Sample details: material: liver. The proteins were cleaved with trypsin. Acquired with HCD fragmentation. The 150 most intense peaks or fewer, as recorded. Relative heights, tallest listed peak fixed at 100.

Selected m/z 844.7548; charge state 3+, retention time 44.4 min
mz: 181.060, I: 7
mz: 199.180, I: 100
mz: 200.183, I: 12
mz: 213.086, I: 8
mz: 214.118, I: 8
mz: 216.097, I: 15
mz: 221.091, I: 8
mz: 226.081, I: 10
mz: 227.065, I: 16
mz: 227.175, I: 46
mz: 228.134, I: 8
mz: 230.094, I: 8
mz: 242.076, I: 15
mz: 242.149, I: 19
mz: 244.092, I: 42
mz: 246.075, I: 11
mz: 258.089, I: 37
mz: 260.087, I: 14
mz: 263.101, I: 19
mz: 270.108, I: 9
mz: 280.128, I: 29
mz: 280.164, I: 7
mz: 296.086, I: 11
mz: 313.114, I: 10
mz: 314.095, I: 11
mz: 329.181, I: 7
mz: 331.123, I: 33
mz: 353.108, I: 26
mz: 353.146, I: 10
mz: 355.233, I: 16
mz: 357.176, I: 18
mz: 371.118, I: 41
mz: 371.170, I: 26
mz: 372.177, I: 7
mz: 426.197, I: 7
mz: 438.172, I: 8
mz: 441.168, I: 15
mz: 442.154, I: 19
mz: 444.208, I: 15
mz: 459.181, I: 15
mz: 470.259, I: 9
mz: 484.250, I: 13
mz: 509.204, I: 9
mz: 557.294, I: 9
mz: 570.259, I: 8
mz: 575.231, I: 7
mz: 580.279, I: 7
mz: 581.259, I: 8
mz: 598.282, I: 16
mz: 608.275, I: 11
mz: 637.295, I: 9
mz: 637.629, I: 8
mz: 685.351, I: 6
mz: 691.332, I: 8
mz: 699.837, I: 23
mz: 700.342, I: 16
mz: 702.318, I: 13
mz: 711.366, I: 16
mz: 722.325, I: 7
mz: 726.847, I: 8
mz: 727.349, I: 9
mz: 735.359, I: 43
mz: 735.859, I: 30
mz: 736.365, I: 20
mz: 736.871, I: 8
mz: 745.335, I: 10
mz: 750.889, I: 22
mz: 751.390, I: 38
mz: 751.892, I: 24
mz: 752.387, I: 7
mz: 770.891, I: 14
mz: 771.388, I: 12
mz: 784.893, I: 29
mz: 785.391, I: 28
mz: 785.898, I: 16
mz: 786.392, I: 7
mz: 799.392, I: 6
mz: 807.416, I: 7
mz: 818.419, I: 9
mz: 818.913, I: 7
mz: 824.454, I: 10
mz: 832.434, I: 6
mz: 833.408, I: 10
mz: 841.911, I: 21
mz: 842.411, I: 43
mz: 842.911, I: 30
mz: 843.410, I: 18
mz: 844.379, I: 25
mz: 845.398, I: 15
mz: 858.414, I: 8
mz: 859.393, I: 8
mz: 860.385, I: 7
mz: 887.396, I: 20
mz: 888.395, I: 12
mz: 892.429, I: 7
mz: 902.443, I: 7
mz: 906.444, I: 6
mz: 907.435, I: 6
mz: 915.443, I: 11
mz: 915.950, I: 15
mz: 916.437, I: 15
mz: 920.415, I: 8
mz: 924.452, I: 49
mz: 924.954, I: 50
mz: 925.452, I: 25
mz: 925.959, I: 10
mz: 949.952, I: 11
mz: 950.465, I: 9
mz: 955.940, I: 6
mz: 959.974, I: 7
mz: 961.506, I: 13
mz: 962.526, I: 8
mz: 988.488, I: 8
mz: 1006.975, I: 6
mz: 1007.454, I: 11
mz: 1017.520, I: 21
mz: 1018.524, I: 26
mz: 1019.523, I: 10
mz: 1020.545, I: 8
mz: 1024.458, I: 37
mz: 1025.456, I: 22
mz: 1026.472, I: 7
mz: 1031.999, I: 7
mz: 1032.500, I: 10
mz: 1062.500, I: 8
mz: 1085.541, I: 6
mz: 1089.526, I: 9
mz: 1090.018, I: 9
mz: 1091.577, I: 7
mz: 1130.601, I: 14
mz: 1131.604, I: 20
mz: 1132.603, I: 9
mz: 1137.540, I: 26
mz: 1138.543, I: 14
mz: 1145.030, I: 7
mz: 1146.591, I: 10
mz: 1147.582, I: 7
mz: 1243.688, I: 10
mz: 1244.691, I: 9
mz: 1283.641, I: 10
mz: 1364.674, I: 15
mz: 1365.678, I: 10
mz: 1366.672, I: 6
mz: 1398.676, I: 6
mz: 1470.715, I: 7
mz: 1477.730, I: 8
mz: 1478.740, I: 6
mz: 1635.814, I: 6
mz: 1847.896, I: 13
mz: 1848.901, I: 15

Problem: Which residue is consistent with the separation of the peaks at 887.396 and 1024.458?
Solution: Difference 137.062, in line with histidine (H) (residue mass 137.059).

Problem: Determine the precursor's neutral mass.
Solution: Mass (neutral) 2531.243 Da, computed as (m/z − 1.00728) × 3.

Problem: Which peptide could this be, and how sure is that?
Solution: LLQDSGAPDGTLNIIHGQHDAVNF
Conf.: 99%
Also possible: none

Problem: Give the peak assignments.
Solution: a2 at 199.18; a2 13C at 200.18; internal-SGA at 216.10; b2 at 227.18; internal-DSG-H2O at 242.08; internal-DSG at 260.09; y2-NH3 at 263.10; internal-PDG at 270.11; y2 at 280.13; internal-QDS-H2O at 313.11; internal-TLN at 329.18; internal-QDS at 331.12; b3 at 355.23; internal-LQD at 357.18; internal-GQHD at 438.17; y8++ at 444.21; b4 at 470.26; b5 at 557.29; internal-PDGTLN at 598.28; b7 at 685.35; y6 at 702.32; y15++ at 818.42; y8 at 887.40; y8 13C at 888.40; y17-H2O++ at 915.44; y17-NH3++ at 915.95; y17++ at 924.45; y17++ 13C at 924.95; y17++ 13C2 at 925.45; y17++ 13C3 at 925.96; y18++ at 959.97; y19++ at 988.49; y9 at 1024.46; y9 13C at 1025.46; y20++ at 1032.00; y20++ 13C at 1032.50; y10 at 1137.54; y10 13C at 1138.54; y22-NH3++ at 1145.03; y12 at 1364.67; y12 13C at 1365.68; y12 13C2 at 1366.67; y15 at 1635.81; y17 at 1847.90; y17 13C at 1848.90

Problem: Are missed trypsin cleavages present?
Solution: None present.